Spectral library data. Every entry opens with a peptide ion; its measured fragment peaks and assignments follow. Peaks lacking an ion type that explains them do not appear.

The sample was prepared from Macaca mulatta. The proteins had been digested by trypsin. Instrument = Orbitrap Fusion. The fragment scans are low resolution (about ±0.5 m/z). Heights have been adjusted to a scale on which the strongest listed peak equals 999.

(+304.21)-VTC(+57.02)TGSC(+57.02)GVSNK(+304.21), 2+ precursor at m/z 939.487
404.30 / 402 <b(1)>;
451.25 / 217 <y(1)>;
505.28 / 132 <b(2)>;
565.36 / 209 <y(2)>;
652.41 / 764 <y(3)>;
665.35 / 223 <b(3)>;
766.39 / 256 <b(4)>;
808.48 / 358 <y(5)>;
910.40 / 152 <b(6)>;
930.92 / 353 <precursor-H2O^2>;
968.50 / 265 <y(6)>;
1055.53 / 196 <y(7)>;
1070.46 / 170 <b(7)>;
1112.55 / 378 <y(8)>;
1213.66 / 207 <y(9)>;
1226.63 / 999 <b(9)>;
1227.55 / 151 <b(9)+i>;
1313.50 / 169 <b(10)>;
1373.65 / 217 <y(10)>;
1427.67 / 378 <b(11)>;
1474.69 / 832 <y(11)>;
1475.61 / 301 <y(11)+i>
Confidence: confident

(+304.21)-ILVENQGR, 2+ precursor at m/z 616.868
390.29 / 202 <a(1)>;
418.25 / 568 <b(1)>;
474.26 / 610 <y(4)>;
531.33 / 339 <b(2)>;
603.30 / 167 <y(5)>;
607.76 / 460 <precursor-H2O^2>;
630.43 / 358 <b(3)>;
702.30 / 322 <y(6)>;
759.52 / 749 <b(4)>;
760.45 / 152 <b(4)+i>;
815.36 / 999 <y(7)>;
816.35 / 276 <y(7)+i>;
855.41 / 124 <b(5)-H2O>;
873.51 / 170 <b(5)>;
1001.48 / 167 <b(6)>;
1058.54 / 140 <b(7)>
Confidence: confident

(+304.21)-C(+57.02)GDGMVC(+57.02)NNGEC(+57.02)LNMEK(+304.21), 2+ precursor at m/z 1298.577
451.33 / 190 <y(1)>;
465.26 / 138 <b(1)>;
580.28 / 126 <y(2)>;
637.25 / 802 <b(3)>;
638.25 / 167 <b(3)+i>;
711.34 / 230 <y(3)>;
825.31 / 438 <b(5) or y(4)>;
924.34 / 433 <b(6)>;
925.40 / 167 <b(6)+i>;
1084.37 / 185 <b(7)>;
1098.52 / 314 <y(6)>;
1198.44 / 197 <b(8)>;
1284.55 / 190 <y(8)>;
1312.43 / 134 <b(9)>;
1498.64 / 142 <b(11)>;
1512.75 / 280 <y(10)>;
1672.69 / 288 <y(11)>;
1771.67 / 265 <b(13) or y(12)>;
1885.72 / 256 <b(14)>;
1959.84 / 833 <y(14)>;
1960.80 / 999 <y(14)+i>
Confidence: confident

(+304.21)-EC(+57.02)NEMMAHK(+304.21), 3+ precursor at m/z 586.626
294.68 / 279 <y(2)^2>;
330.23 / 124 <y(3)^2>;
419.15 / 245 <b(4)^2>;
434.24 / 120 <b(1)>;
451.32 / 999 <y(1)>;
452.25 / 136 <y(1)+i>;
461.24 / 355 <y(5)^2>;
484.72 / 156 <b(5)^2>;
570.34 / 221 <y(2)-H2O>;
573.74 / 277 <y(7)-H2O^2>;
580.62 / 195 <precursor-H2O^3>;
659.39 / 485 <y(3)>;
663.27 / 192 <y(8)^2>;
708.24 / 125 <b(3)>;
790.43 / 242 <y(4)>;
837.32 / 761 <b(4)>;
838.30 / 247 <b(4)+i>;
968.39 / 421 <b(5)>;
969.33 / 187 <b(5)+i>;
1099.41 / 177 <b(6)>;
1170.47 / 466 <b(7)>;
1171.48 / 215 <b(7)+i>
Confidence: confident